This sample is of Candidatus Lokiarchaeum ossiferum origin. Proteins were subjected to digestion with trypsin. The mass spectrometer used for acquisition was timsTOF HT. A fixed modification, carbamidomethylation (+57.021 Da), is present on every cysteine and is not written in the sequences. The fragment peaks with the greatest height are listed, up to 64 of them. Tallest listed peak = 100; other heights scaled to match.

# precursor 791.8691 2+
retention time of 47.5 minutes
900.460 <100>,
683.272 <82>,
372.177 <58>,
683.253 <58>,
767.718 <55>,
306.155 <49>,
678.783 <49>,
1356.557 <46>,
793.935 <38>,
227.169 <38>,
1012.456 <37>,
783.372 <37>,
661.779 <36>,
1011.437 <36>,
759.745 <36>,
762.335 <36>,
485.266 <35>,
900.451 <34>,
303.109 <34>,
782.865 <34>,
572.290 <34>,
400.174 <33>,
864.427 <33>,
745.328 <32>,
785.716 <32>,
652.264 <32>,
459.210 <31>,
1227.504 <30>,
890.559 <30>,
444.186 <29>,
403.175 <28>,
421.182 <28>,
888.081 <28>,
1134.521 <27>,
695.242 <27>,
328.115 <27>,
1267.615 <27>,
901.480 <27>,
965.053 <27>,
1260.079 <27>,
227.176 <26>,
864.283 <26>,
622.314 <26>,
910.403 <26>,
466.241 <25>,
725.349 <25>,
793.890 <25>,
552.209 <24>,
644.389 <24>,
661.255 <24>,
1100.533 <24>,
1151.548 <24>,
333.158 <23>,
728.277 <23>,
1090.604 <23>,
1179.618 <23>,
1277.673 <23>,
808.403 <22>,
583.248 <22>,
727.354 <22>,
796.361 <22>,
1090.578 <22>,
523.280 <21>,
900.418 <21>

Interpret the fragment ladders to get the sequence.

The precursor at m/z 791.8691 with charge 2+ has a neutral mass of 1581.724 Da.

y series read C-terminus first; origin at water plus a proton (19.018):
y2 306.155: +287.137 = possibly M + R, or T + W
y3 421.182: +115.027 = D
y5 683.272: +262.090 = possibly D + F, or M + M
y6 796.361: +113.089 = L/I
y7 910.403: +114.042 = N
y8 1011.437: +101.034 = T
y10 1227.504: +216.067 = possibly D + T, or E + S
y11 1356.557: +129.053 = E
Mass difference, last y ion to MH+: 226.17 = perhaps L/I + L/I

b series read N-terminus first; origin at a proton (1.007):
b2 227.176: +226.169 = perhaps L/I + L/I
b4 485.266: +258.090 = perhaps E + E
b5 572.290: +87.024 = S
b? 900.460: +328.170 = residues not identified by this step

Between the cleavages of b 485.266 and y 1227.504, by the precursor mass: 129.03 = E

From these steps alone: [226.169 Da]EESTNL[262.090 Da]D[287.137 Da]. Each L may be isoleucine.

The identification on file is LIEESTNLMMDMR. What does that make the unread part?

LI accounts for the 226.169 gap (calc. 226.168).
MM accounts for the 262.090 gap (calc. 262.081).
MR accounts for the 287.137 gap (calc. 287.142).
The peptide's calculated mass is 1581.720 Da.

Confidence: high, 99%
Assigned peaks: 900.460 (b8), 683.272 (y5), 372.177 (int. IEE), 306.155 (y2), 678.783 (y11++), 1356.557 (y11), 783.372 (p-H2O++ M+1), 1011.437 (y8), 485.266 (b4), 782.865 (p-H2O++), 572.290 (b5), 459.210 (int. IEES), 1227.504 (y10), 403.175 (y3-H2O), 421.182 (y3), 227.176 (b2), 910.403 (y7), 796.361 (y6)